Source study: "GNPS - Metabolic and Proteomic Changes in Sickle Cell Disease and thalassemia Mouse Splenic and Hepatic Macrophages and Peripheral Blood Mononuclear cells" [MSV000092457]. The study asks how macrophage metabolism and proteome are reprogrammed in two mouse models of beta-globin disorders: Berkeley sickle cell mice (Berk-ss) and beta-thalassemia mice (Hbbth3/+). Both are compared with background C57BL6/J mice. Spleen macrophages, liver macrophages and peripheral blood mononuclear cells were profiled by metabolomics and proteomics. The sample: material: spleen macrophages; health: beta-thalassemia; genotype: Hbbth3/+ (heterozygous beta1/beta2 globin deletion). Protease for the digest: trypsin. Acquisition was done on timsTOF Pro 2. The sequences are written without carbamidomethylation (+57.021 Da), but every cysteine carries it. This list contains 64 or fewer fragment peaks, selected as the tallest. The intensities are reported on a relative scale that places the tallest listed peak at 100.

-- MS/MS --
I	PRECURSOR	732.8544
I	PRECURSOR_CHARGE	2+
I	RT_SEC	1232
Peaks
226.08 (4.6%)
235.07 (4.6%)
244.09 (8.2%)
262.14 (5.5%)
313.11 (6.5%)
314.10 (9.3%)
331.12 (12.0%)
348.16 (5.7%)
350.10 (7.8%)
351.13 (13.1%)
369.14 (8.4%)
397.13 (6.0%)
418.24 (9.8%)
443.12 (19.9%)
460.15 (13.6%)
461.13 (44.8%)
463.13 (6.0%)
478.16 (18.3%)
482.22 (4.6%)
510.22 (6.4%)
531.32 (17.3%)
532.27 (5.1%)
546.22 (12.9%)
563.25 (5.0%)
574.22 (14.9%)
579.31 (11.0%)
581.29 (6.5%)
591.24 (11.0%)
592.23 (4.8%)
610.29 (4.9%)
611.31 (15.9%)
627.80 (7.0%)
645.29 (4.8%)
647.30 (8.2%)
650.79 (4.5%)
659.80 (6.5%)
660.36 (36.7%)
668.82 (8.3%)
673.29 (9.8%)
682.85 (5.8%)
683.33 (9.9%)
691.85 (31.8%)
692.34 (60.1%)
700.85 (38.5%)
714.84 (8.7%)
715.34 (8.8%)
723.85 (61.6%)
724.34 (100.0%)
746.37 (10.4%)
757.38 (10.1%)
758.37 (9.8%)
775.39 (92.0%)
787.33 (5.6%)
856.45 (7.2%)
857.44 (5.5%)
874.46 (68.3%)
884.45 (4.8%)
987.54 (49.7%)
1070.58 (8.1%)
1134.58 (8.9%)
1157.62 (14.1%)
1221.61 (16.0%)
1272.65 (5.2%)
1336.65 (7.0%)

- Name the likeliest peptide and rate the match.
  - QDSM[Oxidation]LVDELRDK (prob. 0.99)

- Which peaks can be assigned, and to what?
  262.14 -> y2 | 418.24 -> y3 | 531.32 -> y4 | 660.36 -> y5 | 775.39 -> y6 | 874.46 -> y7 | 987.54 -> y8 | 1134.58 -> y9 | 1221.61 -> y10 | 611.31 -> y10++ | 1336.65 -> y11 | 668.82 -> y11++ | 244.09 -> b2 | 331.12 -> b3 | 478.16 -> b4 | 591.24 -> b5 | 659.80 -> b11++ | 757.38 -> y6-H2O | 758.37 -> y6-NH3 | 856.45 -> y7-H2O | 857.44 -> y7-NH3 | 1070.58 -> y9-CH4SO | 1157.62 -> y10-CH4SO | 579.31 -> y10-CH4SO++ | 226.08 -> b2-H2O | 313.11 -> b3-H2O | 314.10 -> b3-NH3 | 460.15 -> b4-H2O | 461.13 -> b4-NH3 | 574.22 -> b5-NH3 | 673.29 -> b6-NH3 | 787.33 -> b7-H2O | 650.79 -> b11-H2O++ | 563.25 -> a5 | 700.85 -> precursor-CH4SO++ | 723.85 -> precursor-H2O++ | 724.34 -> precursor-NH3++ | 235.07 -> int. SM[Oxidation] | 348.16 -> int. SM[Oxidation]L | 350.10 -> int. DSM[Oxidation]

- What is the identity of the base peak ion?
  The peak at m/z 724.34 is precursor-NH3++: the whole peptide after loss of ammonia.